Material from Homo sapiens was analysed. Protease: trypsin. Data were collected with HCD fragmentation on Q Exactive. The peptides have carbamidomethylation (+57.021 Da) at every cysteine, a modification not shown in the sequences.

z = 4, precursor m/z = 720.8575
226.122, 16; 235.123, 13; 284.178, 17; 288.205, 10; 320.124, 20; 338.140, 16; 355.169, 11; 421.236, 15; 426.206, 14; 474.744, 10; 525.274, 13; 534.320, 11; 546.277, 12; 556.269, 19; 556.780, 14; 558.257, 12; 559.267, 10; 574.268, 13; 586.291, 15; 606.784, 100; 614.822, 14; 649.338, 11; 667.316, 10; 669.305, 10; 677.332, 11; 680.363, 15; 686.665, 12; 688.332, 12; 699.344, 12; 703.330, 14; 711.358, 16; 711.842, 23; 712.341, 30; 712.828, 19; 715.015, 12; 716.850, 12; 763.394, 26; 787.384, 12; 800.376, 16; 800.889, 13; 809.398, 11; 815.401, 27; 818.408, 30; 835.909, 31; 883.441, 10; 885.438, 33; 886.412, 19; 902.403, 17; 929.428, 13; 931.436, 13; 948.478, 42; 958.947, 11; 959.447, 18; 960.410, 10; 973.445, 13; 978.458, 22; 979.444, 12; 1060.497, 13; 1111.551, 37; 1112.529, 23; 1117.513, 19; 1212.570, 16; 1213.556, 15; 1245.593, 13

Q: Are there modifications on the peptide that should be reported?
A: No, nothing to report.

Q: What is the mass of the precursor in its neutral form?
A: 2879.401 Da, calculated as (m/z − 1.00728) × 4.

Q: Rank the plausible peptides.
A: SSYVHGGVDASGKPQEAVYGQNDIHHK
Confidence: 0.99

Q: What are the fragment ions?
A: 284.178 -> y2 | 421.236 -> y3 | 534.320 -> y4 | 649.338 -> y5 | 763.394 -> y6 | 948.478 -> y8 | 474.744 -> y8(2+) | 1111.551 -> y9 | 556.269 -> y9(2+) | 818.408 -> y14(2+) | 815.401 -> y23(3+) | 338.140 -> b3 | 574.268 -> b5 | 787.384 -> b8 | 902.403 -> b9 | 973.445 -> b10 | 1060.497 -> b11 | 1117.513 -> b12 | 1245.593 -> b13 | 800.376 -> b16(2+) | 835.909 -> b17(2+) | 885.438 -> b18(2+) | 931.436 -> y8-17 | 809.398 -> y14-18(2+) | 320.124 -> b3-18 | 546.277 -> a5 | 426.206 -> internal PQEA | 525.274 -> internal PQEAV

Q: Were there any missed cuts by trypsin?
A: No missed sites.

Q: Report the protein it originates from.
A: Ras GTPase-activating protein-binding protein 2 (G3BP2, Q9UN86), residues 38 to 64.

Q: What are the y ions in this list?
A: y2, y3, y4, y5, y6, y8, y9, y14 and y23.

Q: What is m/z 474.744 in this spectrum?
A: It is y8(2+) at m/z 474.744: the last 8 residues (GQNDIHHK), charge 2+.